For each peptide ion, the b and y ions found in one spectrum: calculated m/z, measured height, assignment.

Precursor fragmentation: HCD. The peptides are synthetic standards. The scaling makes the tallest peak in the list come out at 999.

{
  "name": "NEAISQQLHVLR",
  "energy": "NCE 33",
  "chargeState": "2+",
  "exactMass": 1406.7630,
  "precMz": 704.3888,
  "mz": [175.119,980.564,244.093,315.130,1164.685,1093.648,524.330,288.203,490.785,637.414,765.473,893.532,387.271,617.333,428.214],
  "rel": [999,810,596,481,254,195,158,142,128,110,110,106,91,85,72],
  "ann": ["y1","y8","b2","b3","y10","y9","y4","y2","y8^2","y5","y6","y7","y3","b11^2","b4"]
}

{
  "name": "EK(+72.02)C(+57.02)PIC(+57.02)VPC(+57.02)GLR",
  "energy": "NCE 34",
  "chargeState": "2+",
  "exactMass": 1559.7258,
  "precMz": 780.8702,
  "mz": [330.166,175.119,288.203,345.224],
  "rel": [999,787,164,110],
  "ann": ["b2","y1","y2","y3"]
}

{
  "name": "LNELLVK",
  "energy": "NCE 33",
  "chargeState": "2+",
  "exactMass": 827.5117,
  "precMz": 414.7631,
  "mz": [357.177,246.181,147.113,715.435,359.265,470.261,601.392,228.134,472.349],
  "rel": [999,591,587,414,373,320,263,223,213],
  "ann": ["b3","y2","y1","y6","y3","b4","y5","b2","y4"]
}

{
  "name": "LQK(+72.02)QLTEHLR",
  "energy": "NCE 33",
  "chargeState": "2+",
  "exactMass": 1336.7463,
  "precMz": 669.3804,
  "mz": [1096.611,896.495,175.119,768.436,655.352,242.150,442.266,554.305,548.809,425.262,288.203,612.838,1224.670],
  "rel": [999,691,685,659,401,340,264,253,240,237,137,96,82],
  "ann": ["y8","y7","y1","y6","y5","b2","b3","y4","y8^2","y3","y2","y9^2","y9"]
}

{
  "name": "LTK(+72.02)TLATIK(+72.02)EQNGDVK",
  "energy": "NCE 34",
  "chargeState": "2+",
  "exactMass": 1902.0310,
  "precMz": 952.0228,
  "mz": [989.490,1203.622,415.255,147.113,1274.659,532.273,660.331,215.139,789.374,246.181,516.303,1102.574,418.230],
  "rel": [999,906,657,625,561,501,490,482,385,385,380,335,266],
  "ann": ["y8","y10","b3","y1","y11","y5","y6","b2","y7","y2","b4","y9","y4"]
}

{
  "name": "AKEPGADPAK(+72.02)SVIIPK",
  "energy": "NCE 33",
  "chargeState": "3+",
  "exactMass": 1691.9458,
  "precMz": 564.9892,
  "mz": [244.166,147.113,669.320,656.434,329.182,200.139,357.250,512.824,837.410,470.334,856.550,383.690],
  "rel": [999,706,277,236,207,175,155,115,108,99,98,60],
  "ann": ["y2","y1","b7","y6","b3","b2","y3","y9^2","b9","y4","y7","b8^2"]
}

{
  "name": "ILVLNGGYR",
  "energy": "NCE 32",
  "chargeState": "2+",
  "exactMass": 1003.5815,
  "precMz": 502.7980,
  "mz": [778.421,227.175,679.352,566.268,175.119,891.505,326.244,452.225,338.182,395.204,340.180,553.371,830.477,389.714],
  "rel": [999,886,758,505,279,185,128,102,40,18,13,4,2,1],
  "ann": ["y7","b2","y6","y5","y1","y8","b3","y4","y2","y3","y6^2","b5","b8","y7^2"]
}

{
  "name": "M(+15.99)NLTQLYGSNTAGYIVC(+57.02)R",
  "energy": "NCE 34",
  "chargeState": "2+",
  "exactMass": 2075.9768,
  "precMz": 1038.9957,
  "mz": [375.170,262.086,175.119,1197.568,717.360],
  "rel": [999,989,767,550,328],
  "ann": ["b3","b2","y1","y11","b6"]
}

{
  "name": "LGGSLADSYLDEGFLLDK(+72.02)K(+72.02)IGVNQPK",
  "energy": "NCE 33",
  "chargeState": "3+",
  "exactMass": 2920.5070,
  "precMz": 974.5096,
  "mz": [642.357,755.441,244.166,955.557,1270.700,486.267,1383.784,1155.673,1278.585,585.336,147.113,1092.521,1425.653,864.410,372.224,614.314,315.166,977.494,578.340,1221.563,428.250,701.346,1496.868,499.287,1538.737,1766.848,1651.821,228.134,171.113,478.282],
  "rel": [999,696,573,391,370,322,198,172,143,141,128,118,95,91,91,82,77,68,58,52,51,47,38,38,34,32,30,25,22,18],
  "ann": ["y6","y7","y2","y8","y10","y4","y11","y9","b13","y5","y1","b11","b14","b9","y3","b7","b4","b10","y9^2","b12","b5","b8","y12","b6","b15","b17","b16","b3","b2","y8^2"]
}